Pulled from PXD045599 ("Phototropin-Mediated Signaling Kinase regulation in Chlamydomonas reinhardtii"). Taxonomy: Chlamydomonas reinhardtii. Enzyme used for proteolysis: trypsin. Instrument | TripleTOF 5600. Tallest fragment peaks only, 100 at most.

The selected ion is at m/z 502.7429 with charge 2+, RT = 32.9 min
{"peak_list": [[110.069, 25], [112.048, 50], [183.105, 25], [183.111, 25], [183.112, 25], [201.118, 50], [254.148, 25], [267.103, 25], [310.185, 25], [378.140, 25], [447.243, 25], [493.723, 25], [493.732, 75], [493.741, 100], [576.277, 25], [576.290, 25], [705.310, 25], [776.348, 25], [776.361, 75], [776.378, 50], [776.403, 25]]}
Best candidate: EVAEEHYK (99%)
Monoisotopic mass: 1003.4611 Da; Share of listed intensity explained: 32%; Cleavages seen: 4 of 7; Taxon: Chlamydomonas reinhardtii; Neutral mass: 1003.471 Da; Order not fixed by the main ion series: E1-V2, H6-K8
Annotated peaks: {"imm H": 110.069, "y3": 447.243, "p-H2O^2": 493.732, "y4": 576.277, "y5": 705.310, "y6": 776.361}